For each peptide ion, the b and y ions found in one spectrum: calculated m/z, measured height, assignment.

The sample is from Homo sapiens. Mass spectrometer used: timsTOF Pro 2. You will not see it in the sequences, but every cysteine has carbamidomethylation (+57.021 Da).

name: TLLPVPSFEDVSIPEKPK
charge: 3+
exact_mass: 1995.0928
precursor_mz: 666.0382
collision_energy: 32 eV
mz: [215.139,244.166,328.223,372.261,598.356,644.843,688.359,708.429,711.440,736.885,786.419,798.472,834.946,891.488,897.540,1012.567,1141.610,1472.763]
intensity: [245,232,254,210,424,317,183,228,237,1000,688,228,696,286,183,103,179,161]
ann: ["b2","y2","b3","y3","y5","y11^2+","y12^2+","b7","y6","y13^2+","y14^2+","y7","y15^2+","y16^2+","y8","y9","y10","y13"]

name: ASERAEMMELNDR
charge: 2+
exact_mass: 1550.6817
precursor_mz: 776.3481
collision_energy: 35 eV
mz: [404.189,444.220,517.273,644.300,646.315,775.340,777.356,906.381,908.396,1035.423,1037.439,1108.476,1148.507,1262.550,1377.577]
intensity: [12,31,46,32,16,17,1000,3,16,25,10,16,3,11,19]
ann: ["y3","b4","y4","b6","y5","b7","y6","b8","y7","b9","y8","y9","b10","b11","b12"]

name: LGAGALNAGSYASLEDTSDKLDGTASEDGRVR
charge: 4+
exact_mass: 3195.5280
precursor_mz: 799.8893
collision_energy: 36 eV
mz: [370.208,483.293,524.263,597.336,725.394,759.879,803.395,812.426,853.919,911.432,975.954,990.496,1032.496,1047.518,1076.012,1111.530,1162.545]
intensity: [688,1000,734,688,211,542,422,725,248,220,101,92,486,569,422,596,349]
ann: ["b5","b6","y10^2+","b7","b9","y14^2+","y15^2+","b10","y16^2+","y17^2+","y18^2+","y9","y19^2+","y10","y20^2+","y21^2+","y11"]

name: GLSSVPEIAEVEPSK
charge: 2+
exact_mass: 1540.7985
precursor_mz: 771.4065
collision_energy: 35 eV
mz: [258.145,331.198,345.177,444.245,460.240,541.298,559.309,670.341,688.351,759.388,783.425,854.462,872.472,983.504,1001.515,1082.573,1098.568,1197.636,1211.615,1284.668,1371.700]
intensity: [57,76,40,269,123,59,86,41,65,195,41,68,104,14,49,61,1000,47,49,28,63]
ann: ["b3","y3","b4","b5","y4","b6","y5","b7","y6","y7","b8","b9","y8","b10","y9","b11","y10","y11","b12","y12","y13"]

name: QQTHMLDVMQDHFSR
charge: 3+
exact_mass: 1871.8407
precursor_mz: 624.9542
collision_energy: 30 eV
mz: [257.124,262.151,313.639,331.156,358.172,395.186,409.219,427.695,460.706,477.229,510.240,546.278,567.753,606.779,624.296,626.271,661.305,664.292,689.816,732.822,739.356,758.345,789.364,806.356,808.869,849.872,854.383,872.898,920.404,953.451,1019.473,1084.491,1134.500,1212.550,1247.584,1327.577,1378.624]
intensity: [158,189,149,224,175,298,34,189,181,295,456,312,132,135,224,135,567,172,516,155,86,198,1000,163,238,298,209,149,564,221,163,152,324,95,261,126,103]
ann: ["b2","y2","b5^2+","y5^2+","b3","y6^2+","y3","b7^2+","y7^2+","b8^2+","y8^2+","y4","y9^2+","b10^2+","y10^2+","b5","y5","b11^2+","y11^2+","b12^2+","b6","y12^2+","y6","b13^2+","y13^2+","b14^2+","b7","y14^2+","y7","b8","y8","b9","y9","b10","y10","b11","y11"]